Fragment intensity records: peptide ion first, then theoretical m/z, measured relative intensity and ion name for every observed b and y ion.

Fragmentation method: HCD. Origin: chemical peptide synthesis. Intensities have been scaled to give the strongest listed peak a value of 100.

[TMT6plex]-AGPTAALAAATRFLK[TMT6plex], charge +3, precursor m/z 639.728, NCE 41
* 120.081:7 [immonium F]
* 301.207:73 [b1]
* 358.229:50 [b2]
* 376.276:78 [y1]
* 396.768:5 [y4 2+]
* 447.292:4 [y5 2+]
* 455.282:2 [b3]
* 482.811:7 [y6 2+]
* 489.360:42 [y2]
* 518.329:7 [y7 2+]
* 553.848:9 [y8 2+]
* 556.329:18 [b4]
* 610.390:7 [y9 2+]
* 627.366:66 [b5]
* 636.428:62 [y3]
* 641.377:19 [b12 2+]
* 645.908:9 [y10 2+]
* 681.427:14 [y11 2+]
* 698.403:100 [b6]
* 714.912:6 [b13 2+]
* 731.951:5 [y12 2+]
* 771.454:9 [b14 2+]
* 780.477:42 [y13 2+]
* 792.529:2 [y4]
* 808.988:57 [y14 2+]
* 811.488:27 [b7]
* 882.525:84 [b8]
* 893.577:5 [y5]
* 953.562:10 [b9]
* 964.614:7 [y6]
* 1024.599:5 [b10]
* 1035.651:13 [y7]
* 1106.688:18 [y8]
* 1125.646:2 [b11]
* 1219.772:9 [y9]
* 1290.810:9 [y10]
* 1361.847:4 [y11]
* 1462.894:6 [y12]

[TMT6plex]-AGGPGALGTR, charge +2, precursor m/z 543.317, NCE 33
* 175.119:100 [y1]
* 301.207:52 [b1]
* 333.188:11 [y3]
* 358.229:19 [b2]
* 415.250:30 [b3]
* 446.272:8 [y4]
* 512.303:44 [b4]
* 517.309:7 [y5]
* 569.324:19 [b5]
* 640.362:84 [b6]
* 728.405:20 [y8]
* 753.446:54 [b7]
* 785.426:53 [y9]
* 810.467:31 [b8]
* 911.515:41 [b9]

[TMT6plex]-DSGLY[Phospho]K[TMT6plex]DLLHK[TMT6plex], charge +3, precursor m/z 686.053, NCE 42
* 257.171:10 [y2 2+]
* 313.713:2 [y3 2+]
* 345.197:59 [b1]
* 376.276:100 [y1]
* 432.229:15 [b2]
* 489.251:15 [b3]
* 513.335:75 [y2]
* 601.815:3 [b6 2+]
* 602.335:18 [b4]
* 606.397:4 [y6 2+]
* 626.419:22 [y3]
* 659.328:24 [b7 2+]
* 715.870:13 [b8 2+]
* 739.503:28 [y4]
* 772.412:10 [b9 2+]
* 812.965:4 [y9 2+]
* 840.942:3 [b10 2+]
* 845.364:6 [b5]
* 854.530:10 [y5]
* 856.481:9 [y10 2+]
* 1317.649:3 [b7]

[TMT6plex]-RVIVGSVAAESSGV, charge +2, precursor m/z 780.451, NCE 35
* 118.086:11 [y1]
* 175.108:29 [y2]
* 262.140:17 [y3]
* 349.172:10 [y4]
* 386.271:8 [b1]
* 470.811:38 [b7 2+]
* 478.214:3 [y5]
* 485.340:3 [b2]
* 506.329:100 [b8 2+]
* 541.848:83 [b9 2+]
* 598.424:8 [b3]
* 606.369:84 [b10 2+]
* 649.885:31 [b11 2+]
* 693.401:11 [b12 2+]
* 697.492:10 [b4]
* 721.912:10 [b13 2+]
* 754.514:4 [b5]
* 841.546:14 [b6]
* 940.614:16 [b7]
* 1011.651:21 [b8]
* 1082.688:16 [b9]
* 1211.731:19 [b10]
* 1298.763:4 [b11]
* 1385.795:2 [b12]
* 1442.816:1 [b13]

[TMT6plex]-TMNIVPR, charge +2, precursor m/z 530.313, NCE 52
* 175.119:43 [y1]
* 272.172:30 [y2]
* 331.218:25 [b1]
* 371.240:4 [y3]
* 462.258:39 [b2]
* 484.324:4 [y4]
* 576.301:100 [b3]
* 598.367:3 [y5]
* 689.385:10 [b4]
* 729.408:2 [y6]

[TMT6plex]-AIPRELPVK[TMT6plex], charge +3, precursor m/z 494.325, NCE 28
* 286.702:59 [y3 2+]
* 301.207:8 [b1]
* 334.226:43 [b4 2+]
* 343.244:10 [y4 2+]
* 376.276:42 [y1]
* 398.748:41 [b5 2+]
* 414.291:33 [b2]
* 455.290:36 [b6 2+]
* 534.342:23 [y7 2+]
* 553.350:14 [b8 2+]
* 572.397:100 [y3]
* 590.884:15 [y8 2+]
* 685.481:18 [y4]
* 814.524:12 [y5]

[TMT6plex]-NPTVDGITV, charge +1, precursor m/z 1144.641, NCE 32
* 219.134:2 [y2]
* 344.213:100 [b1]
* 441.266:8 [b2]
* 542.314:42 [b3]
* 641.382:33 [b4]
* 756.409:88 [b5]
* 801.435:13 [y8]
* 813.430:54 [b6]
* 926.514:44 [b7]
* 1027.562:14 [b8]